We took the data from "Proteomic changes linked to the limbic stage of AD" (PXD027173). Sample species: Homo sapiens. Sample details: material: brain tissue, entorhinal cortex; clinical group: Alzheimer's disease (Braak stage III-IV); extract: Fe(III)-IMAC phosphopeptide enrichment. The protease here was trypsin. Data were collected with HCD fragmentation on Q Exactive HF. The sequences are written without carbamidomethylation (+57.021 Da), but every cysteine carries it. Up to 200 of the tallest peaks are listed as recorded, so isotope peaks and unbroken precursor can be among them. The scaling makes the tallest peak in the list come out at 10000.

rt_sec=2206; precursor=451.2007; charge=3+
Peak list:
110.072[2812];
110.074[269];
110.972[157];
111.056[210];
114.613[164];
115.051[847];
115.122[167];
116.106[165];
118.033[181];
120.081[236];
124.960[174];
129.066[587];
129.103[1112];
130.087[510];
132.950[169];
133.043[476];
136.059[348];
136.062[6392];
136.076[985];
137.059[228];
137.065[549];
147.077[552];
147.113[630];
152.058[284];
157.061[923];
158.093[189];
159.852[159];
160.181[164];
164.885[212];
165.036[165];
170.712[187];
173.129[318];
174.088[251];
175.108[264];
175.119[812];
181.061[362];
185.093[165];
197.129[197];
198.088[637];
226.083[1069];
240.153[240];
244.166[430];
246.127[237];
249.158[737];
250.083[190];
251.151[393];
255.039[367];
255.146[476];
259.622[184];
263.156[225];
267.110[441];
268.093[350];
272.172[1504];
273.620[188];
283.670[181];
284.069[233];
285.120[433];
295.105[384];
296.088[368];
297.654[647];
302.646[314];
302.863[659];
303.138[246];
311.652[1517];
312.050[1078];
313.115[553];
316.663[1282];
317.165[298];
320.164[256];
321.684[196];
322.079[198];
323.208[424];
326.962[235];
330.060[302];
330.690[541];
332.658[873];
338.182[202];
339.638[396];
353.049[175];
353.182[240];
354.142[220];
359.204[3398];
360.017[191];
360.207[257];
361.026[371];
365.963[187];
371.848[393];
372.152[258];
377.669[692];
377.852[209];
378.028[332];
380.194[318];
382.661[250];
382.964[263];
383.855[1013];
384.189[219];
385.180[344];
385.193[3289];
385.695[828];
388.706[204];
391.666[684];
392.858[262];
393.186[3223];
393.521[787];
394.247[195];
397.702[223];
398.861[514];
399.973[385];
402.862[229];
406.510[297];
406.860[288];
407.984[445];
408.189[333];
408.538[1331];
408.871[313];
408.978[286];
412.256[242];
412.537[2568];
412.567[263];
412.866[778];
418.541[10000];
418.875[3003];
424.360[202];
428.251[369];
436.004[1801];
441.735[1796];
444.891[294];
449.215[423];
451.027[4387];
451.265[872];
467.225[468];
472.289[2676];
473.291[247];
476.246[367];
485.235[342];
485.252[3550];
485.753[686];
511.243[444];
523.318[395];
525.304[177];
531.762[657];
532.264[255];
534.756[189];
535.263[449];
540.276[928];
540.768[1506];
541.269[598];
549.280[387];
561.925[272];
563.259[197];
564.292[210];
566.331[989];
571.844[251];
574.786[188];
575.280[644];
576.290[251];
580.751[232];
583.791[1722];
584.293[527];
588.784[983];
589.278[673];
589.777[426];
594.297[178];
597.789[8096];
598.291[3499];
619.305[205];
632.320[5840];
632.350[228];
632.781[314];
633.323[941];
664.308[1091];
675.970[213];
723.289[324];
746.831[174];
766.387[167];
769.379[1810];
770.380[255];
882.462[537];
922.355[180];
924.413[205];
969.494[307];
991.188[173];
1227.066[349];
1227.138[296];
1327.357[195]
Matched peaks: 175.119 = y1+, 272.172 = y2+, 359.204 = y3+, 472.289 = y4+, 632.320 = y5+, 316.663 = y5++, 769.379 = y6+, 385.193 = y6++, 882.462 = y7+, 441.735 = y7++, 969.494 = y8+, 485.252 = y8++, 549.280 = y9++, 632.781 = y10++, 255.039 = b2+, 158.093 = y1-NH3+, 255.146 = y2-NH3+, 476.246 = y8-H2O++, 540.276 = y9-H2O++, 540.768 = y9-NH3++, 583.791 = y10-H3PO4++, 157.061 = b2-H3PO4+, 285.120 = b3-H3PO4+, 372.152 = b4-H3PO4+, 485.235 = b5-H3PO4+, 311.652 = b6-H3PO4++, 391.666 = b7-H3PO4++, 418.541 = prec-H3PO4+++, 185.093 = int(SP), 251.151 = int(LH), 338.182 = int(SLH), 110.072 = immonium H, 133.043 = immonium C(cam), 317.165 = y5++ isotope, 360.207 = y3+ isotope, 385.695 = y6++ isotope, 418.875 = prec-H3PO4+++ isotope, 473.291 = y4+ isotope, 485.753 = y8++ isotope, 541.269 = y9-NH3++ isotope, 584.293 = y10-H3PO4++ isotope, 633.323 = y5+ isotope, 770.380 = y6+ isotope
Proposed peptide: SS[Phospho]QSLHCLSPR
Estimated confidence: very likely, 95%
PTMs: phosphorylation on S2
Chemical formula: C51H87N18O21PS
Monoisotopic mass: 1350.5752 Da
Mass error: +3.8 ppm
Share of listed intensity explained: 42%
Source protein: Copine-6 (CPNE6, O95741)
Residues: 322-332
Species: Homo sapiens
Neutral mass: 1350.580 Da
Order not shown by the fragments: none